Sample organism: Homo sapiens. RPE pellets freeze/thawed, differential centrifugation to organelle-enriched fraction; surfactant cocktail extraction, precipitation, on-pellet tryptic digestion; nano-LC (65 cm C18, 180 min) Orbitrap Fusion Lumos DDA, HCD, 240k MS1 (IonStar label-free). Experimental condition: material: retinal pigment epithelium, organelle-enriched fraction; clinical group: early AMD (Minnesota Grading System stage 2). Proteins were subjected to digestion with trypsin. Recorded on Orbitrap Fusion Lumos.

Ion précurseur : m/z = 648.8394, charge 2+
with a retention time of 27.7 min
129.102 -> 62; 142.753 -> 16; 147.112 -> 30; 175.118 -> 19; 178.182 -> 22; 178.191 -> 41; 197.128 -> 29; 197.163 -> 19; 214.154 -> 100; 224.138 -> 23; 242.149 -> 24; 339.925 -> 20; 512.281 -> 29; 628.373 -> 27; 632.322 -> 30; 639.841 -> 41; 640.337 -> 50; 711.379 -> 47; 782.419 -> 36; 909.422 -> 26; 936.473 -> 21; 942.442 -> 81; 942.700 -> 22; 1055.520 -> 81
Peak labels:
y(1) +K	147.112
y(4) +EHV	512.281
y(5) +Q	640.337
y(6) +A	711.379
y(7) +A	782.419
y(8) +C[Carbamidomethyl]	942.442
y(9) +I	1055.520
b(2) +QI	242.149
y(1)-H2O	129.102
b(2)-H2O	224.138
a(2)	214.154
precursor-H2O(2+)	639.841
Best hit: QIIC[Carbamidomethyl]AAQEHVK (very high)
Mods: carbamidomethylation on C4 | Error: -1.0 ppm | Explained intensity: 68% | Bond coverage: 7 of 10